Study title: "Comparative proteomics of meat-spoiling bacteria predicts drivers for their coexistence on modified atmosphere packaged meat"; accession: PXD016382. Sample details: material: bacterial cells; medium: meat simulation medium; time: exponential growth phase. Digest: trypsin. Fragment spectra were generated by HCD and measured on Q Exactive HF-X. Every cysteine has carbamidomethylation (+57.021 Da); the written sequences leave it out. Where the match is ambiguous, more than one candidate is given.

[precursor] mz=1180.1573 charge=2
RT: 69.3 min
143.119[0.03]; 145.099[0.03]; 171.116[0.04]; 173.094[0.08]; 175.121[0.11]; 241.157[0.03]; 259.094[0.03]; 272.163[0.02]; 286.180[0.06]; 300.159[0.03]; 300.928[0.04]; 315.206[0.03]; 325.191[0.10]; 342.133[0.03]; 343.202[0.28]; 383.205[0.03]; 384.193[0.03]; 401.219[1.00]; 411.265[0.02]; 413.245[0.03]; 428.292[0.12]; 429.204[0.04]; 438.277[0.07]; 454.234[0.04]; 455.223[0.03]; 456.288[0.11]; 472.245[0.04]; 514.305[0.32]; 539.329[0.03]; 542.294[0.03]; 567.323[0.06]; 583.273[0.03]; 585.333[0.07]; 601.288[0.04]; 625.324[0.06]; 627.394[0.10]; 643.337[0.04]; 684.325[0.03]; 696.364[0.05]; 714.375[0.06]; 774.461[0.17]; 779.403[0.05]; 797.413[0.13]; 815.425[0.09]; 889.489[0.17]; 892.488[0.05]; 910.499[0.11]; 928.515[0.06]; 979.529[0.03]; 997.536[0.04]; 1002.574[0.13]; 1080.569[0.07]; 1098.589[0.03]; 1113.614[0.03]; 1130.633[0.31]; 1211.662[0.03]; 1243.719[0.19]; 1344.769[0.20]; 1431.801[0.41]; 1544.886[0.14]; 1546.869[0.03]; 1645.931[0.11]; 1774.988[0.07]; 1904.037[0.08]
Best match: TALGIEETLSTIQLDFLLPER
Match probability: 0.99
Molecular formula: C106H175N25O35
Calculated mass: 2358.2682 Da
Precursor error: +13.5 ppm
Bond coverage: 18 of 20
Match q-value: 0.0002
Protein's organism: Carnobacterium maltaromaticum
Peak labels: 143.119 = int. LG-CO | 145.099 = a2 | 171.116 = int. LG | 173.094 = b2 | 175.121 = y1 | 259.094 = int. EE | 286.180 = b3 | 300.159 = int. GIE | 315.206 = a4 | 325.191 = b4-H2O | 343.202 = b4 | 383.205 = y3-H2O | 384.193 = y3-NH3 | 401.219 = y3 | 413.245 = int. LGIE | 428.292 = a5 | 429.204 = int. GIEE | 438.277 = b5-H2O | 456.288 = b5 | 514.305 = y4 | 567.323 = b6-H2O | 585.333 = b6 | 627.394 = y5 | 696.364 = b7-H2O | 714.375 = b7 | 774.461 = y6 | 797.413 = b8-H2O | 815.425 = b8 | 889.489 = y7 | 910.499 = b9-H2O | 928.515 = b9 | 997.536 = b10-H2O | 1002.574 = y8 | 1098.589 = b11-H2O | 1113.614 = y9-NH3 | 1130.633 = y9 | 1211.662 = b12-H2O | 1243.719 = y10 | 1344.769 = y11 | 1431.801 = y12 | 1544.886 = y13 | 1645.931 = y14 | 1774.988 = y15 | 1904.037 = y16